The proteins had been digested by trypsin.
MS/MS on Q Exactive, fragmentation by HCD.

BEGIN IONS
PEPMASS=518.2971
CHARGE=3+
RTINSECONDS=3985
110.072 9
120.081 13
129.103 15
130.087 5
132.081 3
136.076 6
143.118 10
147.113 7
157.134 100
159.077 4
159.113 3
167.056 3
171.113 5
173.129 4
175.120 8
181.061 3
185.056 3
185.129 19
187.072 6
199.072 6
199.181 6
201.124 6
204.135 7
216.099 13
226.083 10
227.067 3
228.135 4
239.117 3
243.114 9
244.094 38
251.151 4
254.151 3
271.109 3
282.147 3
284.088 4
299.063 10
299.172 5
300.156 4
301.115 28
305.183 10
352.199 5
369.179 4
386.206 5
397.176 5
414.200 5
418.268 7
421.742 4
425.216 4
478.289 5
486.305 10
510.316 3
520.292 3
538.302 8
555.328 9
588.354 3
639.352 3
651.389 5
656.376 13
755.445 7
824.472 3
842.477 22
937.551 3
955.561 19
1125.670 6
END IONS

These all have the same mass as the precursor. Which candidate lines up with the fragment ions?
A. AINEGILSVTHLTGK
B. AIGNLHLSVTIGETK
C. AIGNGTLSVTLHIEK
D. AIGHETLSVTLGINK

Choose A, AINEGILSVTHLTGK. In terms of matched b and y ions, the counts are 14 for A, 3 for B, 4 for C and 3 for D.

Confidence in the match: near certain
Peaks accounted for: 110.07 -> imm. H; 129.10 -> y1-H2O; 130.09 -> y1-NH3; 143.12 -> GI-CO internal; 147.11 -> y1; 157.13 -> a2; 159.08 -> TG internal; 171.11 -> GI internal; 185.13 -> b2; 187.07 -> EG internal; 201.12 -> y4-NH3^2; 204.14 -> y2; 216.10 -> NE-CO internal; 226.08 -> NE-H2O internal; 228.14 -> IN internal; 239.12 -> TH internal; 244.09 -> NE internal; 251.15 -> HL internal; 282.15 -> b3-NH3; 299.17 -> b3; 300.16 -> EGI internal; 301.12 -> NEG internal; 305.18 -> y3; 352.20 -> THL internal; 414.20 -> INEG internal; 418.27 -> y4; 421.74 -> y8^2; 425.22 -> SVTH internal; 478.29 -> y9^2; 538.30 -> y5-NH3; 555.33 -> y5; 639.35 -> y6-NH3; 656.38 -> y6; 755.45 -> y7; 824.47 -> y8-H2O; 842.48 -> y8; 937.55 -> y9-H2O; 955.56 -> y9; 1125.67 -> y11